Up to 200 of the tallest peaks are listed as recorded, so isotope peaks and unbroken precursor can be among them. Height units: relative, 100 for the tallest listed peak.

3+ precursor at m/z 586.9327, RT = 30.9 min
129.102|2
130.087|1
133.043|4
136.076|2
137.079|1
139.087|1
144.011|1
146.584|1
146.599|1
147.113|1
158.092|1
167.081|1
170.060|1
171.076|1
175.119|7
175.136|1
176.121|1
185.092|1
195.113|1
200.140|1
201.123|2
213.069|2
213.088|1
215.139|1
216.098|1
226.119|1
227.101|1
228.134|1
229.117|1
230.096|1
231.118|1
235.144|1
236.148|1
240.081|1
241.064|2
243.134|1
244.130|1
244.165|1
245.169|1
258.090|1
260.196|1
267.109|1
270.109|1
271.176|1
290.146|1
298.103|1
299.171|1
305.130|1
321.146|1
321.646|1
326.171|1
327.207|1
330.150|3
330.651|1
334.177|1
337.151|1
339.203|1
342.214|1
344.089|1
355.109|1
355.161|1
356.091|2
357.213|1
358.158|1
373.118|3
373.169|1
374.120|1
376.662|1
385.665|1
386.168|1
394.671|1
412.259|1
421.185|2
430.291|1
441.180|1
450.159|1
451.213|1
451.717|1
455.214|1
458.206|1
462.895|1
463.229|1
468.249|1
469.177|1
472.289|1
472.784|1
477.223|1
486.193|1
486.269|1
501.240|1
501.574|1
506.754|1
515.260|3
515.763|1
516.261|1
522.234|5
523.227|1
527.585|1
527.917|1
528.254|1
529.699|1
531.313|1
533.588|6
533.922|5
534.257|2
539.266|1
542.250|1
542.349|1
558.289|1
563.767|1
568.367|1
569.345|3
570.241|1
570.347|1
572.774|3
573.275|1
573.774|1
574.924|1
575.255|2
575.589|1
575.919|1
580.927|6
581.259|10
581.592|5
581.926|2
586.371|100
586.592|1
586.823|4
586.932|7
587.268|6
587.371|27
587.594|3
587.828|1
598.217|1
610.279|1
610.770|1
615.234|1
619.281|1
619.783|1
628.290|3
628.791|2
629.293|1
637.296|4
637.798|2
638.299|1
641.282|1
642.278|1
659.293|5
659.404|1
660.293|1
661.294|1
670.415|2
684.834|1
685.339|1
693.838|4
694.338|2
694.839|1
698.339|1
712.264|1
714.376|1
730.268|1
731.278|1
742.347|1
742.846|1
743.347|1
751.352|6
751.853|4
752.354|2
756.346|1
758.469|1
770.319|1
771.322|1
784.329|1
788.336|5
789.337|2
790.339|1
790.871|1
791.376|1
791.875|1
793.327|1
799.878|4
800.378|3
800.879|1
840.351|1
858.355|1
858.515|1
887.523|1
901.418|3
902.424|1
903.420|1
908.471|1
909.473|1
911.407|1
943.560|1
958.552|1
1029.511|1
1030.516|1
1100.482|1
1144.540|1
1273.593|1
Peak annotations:
175.12 y1 +R
290.15 y2 +D
421.19 y3 +M
522.23 y4 +T
659.29 y5 +H
330.15 y5^2+
788.34 y6 +E
394.67 y6^2+
901.42 y7 +I
451.21 y7^2+
1029.51 y8 +K
515.26 y8^2+
1144.54 y9 +D
572.77 y9^2+
1273.59 y10 +E
637.30 y10^2+
693.84 y11^2+ +I
462.90 y11^3+
751.35 y12^2+ +D
501.24 y12^3+
799.88 y13^2+ +P
533.59 y13^3+
258.09 b2 +C[Carbamidomethyl]P
373.12 b3 +D
730.27 b6 +IED
1100.48 b9 +KIE
619.28 b10^2+ +H
158.09 y1-17
641.28 y5-18
321.15 y5-18^2+
770.32 y6-18
385.67 y6-18^2+
563.77 y9-18^2+
628.29 y10-18^2+
684.83 y11-18^2+
742.35 y12-18^2+
790.87 y13-18^2+
240.08 b2-18
355.11 b3-18
712.26 b6-18
840.35 b7-18
477.22 b8-18^2+
610.28 b10-18^2+
610.77 b10-17^2+
784.33 b13-17^2+
133.04 a1
230.10 a2
580.93 precursor-18^3+
581.26 precursor-17^3+
586.93 precursor^3+
185.09 int. PD-28
201.12 int. DI-28
213.09 int. PD
215.14 int. IE-28
229.12 int. DI
243.13 int. IE
244.13 int. DK
267.11 int. EH
326.17 int. PDI
355.16 int. EDK-18
357.21 int. DKI
358.16 int. DIE
373.17 int. EDK
455.21 int. PDIE
570.24 int. PDIED
698.34 int. PDIEDK
176.12 y1 isotope
321.65 y5-18^2+ isotope
330.65 y5^2+ isotope
374.12 b3 isotope
386.17 y6-18^2+ isotope
451.72 y7^2+ isotope
463.23 y11^3+ isotope
501.57 y12^3+ isotope
515.76 y8^2+ isotope
516.26 y8^2+ 2nd isotope
533.92 y13^3+ isotope
534.26 y13^3+ 2nd isotope
573.28 y9^2+ isotope
573.77 y9^2+ 2nd isotope
581.59 precursor-17^3+ isotope
581.93 precursor-17^3+ 2nd isotope
587.27 precursor^3+ isotope
619.78 b10^2+ isotope
628.79 y10-18^2+ isotope
629.29 y10-18^2+ 2nd isotope
637.80 y10^2+ isotope
638.30 y10^2+ 2nd isotope
660.29 y5 isotope
661.29 y5 2nd isotope
685.34 y11-18^2+ isotope
694.34 y11^2+ isotope
694.84 y11^2+ 2nd isotope
731.28 b6 isotope
742.85 y12-18^2+ isotope
743.35 y12-18^2+ 2nd isotope
751.85 y12^2+ isotope
752.35 y12^2+ 2nd isotope
771.32 y6-18 isotope
789.34 y6 isotope
790.34 y6 2nd isotope
791.38 y13-18^2+ isotope
791.88 y13-18^2+ 2nd isotope
800.38 y13^2+ isotope
800.88 y13^2+ 2nd isotope
902.42 y7 isotope
903.42 y7 2nd isotope
1030.52 y8 isotope
Likeliest peptide: C[Carbamidomethyl]PDIEDKIEHTMDR (high)
Modified residues: carbamidomethylation on C1; Chemical formula: C71H115N21O27S2; Monoisotopic mass: 1757.7713 Da; Error: +2.8 ppm; Intensity explained: 47%; Cleavages seen: 13 of 13; Species: Psylliodes chrysocephalus; Stretches of unproven order: none

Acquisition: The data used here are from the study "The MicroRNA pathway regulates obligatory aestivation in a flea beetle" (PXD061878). Species of origin: Psylliodes chrysocephalus. Recorded for this sample: material: whole body, adult females (pool of 4). Proteins were subjected to digestion with trypsin. The mass spectrometer used was Q Exactive, with HCD as the fragmentation method.